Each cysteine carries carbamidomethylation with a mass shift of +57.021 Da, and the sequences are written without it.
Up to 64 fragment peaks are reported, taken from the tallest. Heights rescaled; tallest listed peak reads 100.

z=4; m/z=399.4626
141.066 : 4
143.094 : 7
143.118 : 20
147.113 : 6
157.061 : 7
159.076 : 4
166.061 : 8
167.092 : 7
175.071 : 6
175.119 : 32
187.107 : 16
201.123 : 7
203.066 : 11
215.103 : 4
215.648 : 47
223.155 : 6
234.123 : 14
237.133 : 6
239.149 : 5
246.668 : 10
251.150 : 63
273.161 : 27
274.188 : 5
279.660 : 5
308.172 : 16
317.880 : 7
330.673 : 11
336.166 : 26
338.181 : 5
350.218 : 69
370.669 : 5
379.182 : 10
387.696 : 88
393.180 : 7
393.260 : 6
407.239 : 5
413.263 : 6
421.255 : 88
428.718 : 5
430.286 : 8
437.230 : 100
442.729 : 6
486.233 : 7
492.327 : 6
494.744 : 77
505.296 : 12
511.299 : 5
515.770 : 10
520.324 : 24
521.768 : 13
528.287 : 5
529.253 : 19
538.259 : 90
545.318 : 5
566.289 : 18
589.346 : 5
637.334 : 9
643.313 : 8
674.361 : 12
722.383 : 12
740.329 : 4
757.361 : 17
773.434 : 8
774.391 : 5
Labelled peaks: 175.119 y1 | 430.286 y3 | 215.648 y3 2+ | 545.318 y4 | 273.161 y4 2+ | 330.673 y5 2+ | 774.391 y6 | 387.696 y6 2+ | 437.230 y7 2+ | 494.744 y8 2+ | 538.259 y9 2+ | 251.150 b2 | 350.218 b3 | 421.255 b4 | 520.324 b5 | 722.383 b7 | 413.263 y3-NH3 | 528.287 y4-NH3 | 643.313 y5-NH3 | 757.361 y6-NH3 | 379.182 y6-NH3 2+ | 428.718 y7-NH3 2+ | 486.233 y8-NH3 2+ | 529.253 y9-H2O 2+ | 589.346 b6-H2O | 223.155 a2 | 393.260 a4 | 492.327 a5 | 175.071 SD-CO internal | 187.107 VS internal | 203.066 SD internal | 215.103 DV internal | 237.133 HV internal | 308.172 HVA internal | 407.239 HVAV internal
Leading candidate: LHVAVSDVNDDVRR [99%]
Modified residues: none | Elemental formula: C66H111N23O23 | Calculated monoisotopic mass: 1593.8223 Da | Source protein: 26S proteasome non-ATPase regulatory subunit 1 (PSMD1, Q99460) | Position in protein: 603-616 | Order not shown by the fragments: L1-H2, V12-R13

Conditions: Sampled organism(s): Homo sapiens. Recorded for this sample: strain: NB4; material: cells; medium: RPMI-1640; method: label-free nanoLC-MS/MS, Q Exactive, Top10 HCD. Fragmentation was done with HCD.